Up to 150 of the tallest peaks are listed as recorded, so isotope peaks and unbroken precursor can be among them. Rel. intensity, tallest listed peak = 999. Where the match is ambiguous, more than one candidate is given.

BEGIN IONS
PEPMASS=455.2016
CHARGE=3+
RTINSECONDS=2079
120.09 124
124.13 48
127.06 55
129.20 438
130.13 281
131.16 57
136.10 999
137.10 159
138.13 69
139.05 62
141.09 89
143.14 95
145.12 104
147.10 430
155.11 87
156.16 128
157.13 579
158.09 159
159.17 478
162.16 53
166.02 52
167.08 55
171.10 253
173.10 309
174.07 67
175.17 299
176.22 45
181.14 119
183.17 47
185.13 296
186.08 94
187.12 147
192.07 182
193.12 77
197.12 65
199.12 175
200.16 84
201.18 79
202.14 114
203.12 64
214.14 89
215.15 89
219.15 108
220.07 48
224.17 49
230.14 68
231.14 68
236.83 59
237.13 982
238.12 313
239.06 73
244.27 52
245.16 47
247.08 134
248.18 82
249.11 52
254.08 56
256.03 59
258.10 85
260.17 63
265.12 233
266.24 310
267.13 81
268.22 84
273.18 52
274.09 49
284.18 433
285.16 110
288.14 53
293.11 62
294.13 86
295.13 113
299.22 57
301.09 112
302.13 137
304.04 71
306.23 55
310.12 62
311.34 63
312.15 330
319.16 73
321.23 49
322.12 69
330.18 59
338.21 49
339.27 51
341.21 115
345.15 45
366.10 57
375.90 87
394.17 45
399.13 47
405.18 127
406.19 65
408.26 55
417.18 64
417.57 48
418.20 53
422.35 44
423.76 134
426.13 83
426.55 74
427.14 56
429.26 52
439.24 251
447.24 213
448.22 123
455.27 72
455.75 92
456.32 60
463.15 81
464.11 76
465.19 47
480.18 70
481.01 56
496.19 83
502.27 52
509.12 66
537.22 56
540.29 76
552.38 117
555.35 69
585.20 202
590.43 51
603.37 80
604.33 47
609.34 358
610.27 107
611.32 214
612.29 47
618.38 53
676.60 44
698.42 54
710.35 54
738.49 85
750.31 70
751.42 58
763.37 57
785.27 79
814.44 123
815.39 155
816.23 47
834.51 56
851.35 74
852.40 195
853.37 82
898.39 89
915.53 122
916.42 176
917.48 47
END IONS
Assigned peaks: 147.10 y1+; 284.18 y2+; 447.24 y3+; 814.44 y6+; 915.53 y7+; 185.13 b2+; 609.34 b10++; 129.20 y1-H2O+; 266.24 y2-H2O+; 268.22 b3-H2O+; 157.13 a2+; 258.10 a3+; 136.10 Imm-Y
Interpretation: SPTYTGM[Oxidation]YYHK
Confidence: 99%
PTMs: oxidation on M7
Formula: C62H86N14O19S
Calculated monoisotopic mass: 1362.5914 Da
Mass error: -6.2 ppm
Explained intensity: 24%
Backbone bonds with an ion: 6 of 10
Protein match: Uncharacterized protein (AB1Y20_001295, A0AB34K7E0)
Organism: Prymnesium parvum
Precursor neutral mass: 1362.583 Da

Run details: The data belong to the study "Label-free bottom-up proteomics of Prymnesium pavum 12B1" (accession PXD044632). The sample derives from Prymnesium parvum. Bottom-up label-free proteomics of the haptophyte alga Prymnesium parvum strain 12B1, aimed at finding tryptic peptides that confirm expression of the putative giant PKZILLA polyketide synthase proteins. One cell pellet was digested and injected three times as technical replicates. The sample: strain: 12B1; material: lyophilized cell pellet; extract: tryptic peptides (urea/SDS lysate). enzyme=trypsin. Which instrument and fragmentation? Orbitrap Fusion and HCD. MS2 resolution: low (0.5 m/z tolerance).